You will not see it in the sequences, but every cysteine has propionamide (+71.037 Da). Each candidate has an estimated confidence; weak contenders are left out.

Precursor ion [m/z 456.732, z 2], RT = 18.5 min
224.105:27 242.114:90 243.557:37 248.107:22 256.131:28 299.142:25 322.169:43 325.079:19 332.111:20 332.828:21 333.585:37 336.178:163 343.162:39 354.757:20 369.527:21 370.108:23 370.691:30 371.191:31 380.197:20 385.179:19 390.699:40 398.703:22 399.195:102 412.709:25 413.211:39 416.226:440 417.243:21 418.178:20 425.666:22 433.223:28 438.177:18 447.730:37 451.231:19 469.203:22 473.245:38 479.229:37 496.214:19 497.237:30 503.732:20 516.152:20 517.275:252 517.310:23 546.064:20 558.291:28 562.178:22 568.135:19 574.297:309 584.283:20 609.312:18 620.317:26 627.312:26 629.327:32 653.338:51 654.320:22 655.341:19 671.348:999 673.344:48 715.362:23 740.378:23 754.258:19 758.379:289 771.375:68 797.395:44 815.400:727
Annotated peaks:
* 416.226 = y4
* 517.275 = y5
* 574.297 = y6
* 671.348 = y7
* 336.178 = y7^2
* 758.379 = y8
* 815.400 = y9
* 242.114 = b3
* 497.237 = b6
* 653.338 = y7-H2O
* 654.320 = y7-NH3
* 370.691 = y8-H2O^2
* 797.395 = y9-H2O
* 224.105 = b3-H2O
* 479.229 = b6-H2O
* 447.730 = p-H2O^2
* 256.131 = int. PGT
* 343.162 = int. SPGT
Candidate sequences: {"PGSPGTPGSR": 0.99}
Modified residues: none | Molecular formula: C37H61N13O14 | Monoisotopic mass: 911.4461 Da | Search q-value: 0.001 | Source protein: Microtubule-associated protein tau (MAPT, P10636) | Species: Homo sapiens | Observed mass: 911.449 Da | Cleavage: one end was not made by the enzyme

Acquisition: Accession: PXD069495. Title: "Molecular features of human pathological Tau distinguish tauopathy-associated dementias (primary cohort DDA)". In terms of species, the sample is from Homo sapiens. Recorded for this sample: material: cerebral cortex; clinical group: Alzheimer disease; extract: sarkosyl-insoluble fraction. Digestion was done with trypsin. Run on timsTOF Pro.